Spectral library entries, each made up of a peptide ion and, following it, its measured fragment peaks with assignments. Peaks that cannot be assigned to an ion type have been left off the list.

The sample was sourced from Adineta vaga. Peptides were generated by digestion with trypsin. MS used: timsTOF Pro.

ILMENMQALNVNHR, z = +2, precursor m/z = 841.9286
375.135:2 [internal-MEN]
426.224:3 [y3]
467.749:3 [y8-NH3++]
487.256:3 [b4]
525.290:8 [y4]
584.272:2 [b5-NH3]
639.331:20 [y5]
663.329:7 [y11++]
732.345:4 [b6]
752.424:8 [y6]
785.390:3 [y13++]
823.454:13 [y7]
833.418:10 [precursor-NH3++]
860.401:3 [b7]
914.411:3 [b8-NH3]
931.440:3 [b8]
951.517:17 [y8]
1082.556:4 [y9]
1196.588:5 [y10]
1325.639:2 [y11]
1682.849:100 [precursor]
Confidence: firm, 99%